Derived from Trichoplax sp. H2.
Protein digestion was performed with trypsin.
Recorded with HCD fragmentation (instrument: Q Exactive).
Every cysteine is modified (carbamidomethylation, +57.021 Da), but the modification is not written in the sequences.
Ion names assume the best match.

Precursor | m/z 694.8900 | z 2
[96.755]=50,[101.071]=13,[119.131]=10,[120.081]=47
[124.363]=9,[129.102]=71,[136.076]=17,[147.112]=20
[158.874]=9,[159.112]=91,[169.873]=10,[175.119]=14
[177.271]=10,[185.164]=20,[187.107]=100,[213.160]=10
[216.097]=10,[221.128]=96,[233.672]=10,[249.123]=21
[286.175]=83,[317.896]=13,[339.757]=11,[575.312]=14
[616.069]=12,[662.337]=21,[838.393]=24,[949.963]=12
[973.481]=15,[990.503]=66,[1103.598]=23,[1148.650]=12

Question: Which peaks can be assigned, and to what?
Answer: immonium Q 101.07 | y1-18 129.10 | y1 147.11 | a2 159.11 | VI-28 internal 185.16 | b2 187.11 | VI internal 213.16 | NT internal 216.10 | b3 286.18 | y5 575.31 | y6 662.34 | y9-17 973.48 | y9 990.50 | y10 1103.60

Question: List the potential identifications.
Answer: SVVINTLSQAQTK [99%]

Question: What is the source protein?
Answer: Dynein heavy chain 10, axonemal (TRIADDRAFT_50643, B3S4F7, Trichoplax adhaerens), residues 1921 to 1933.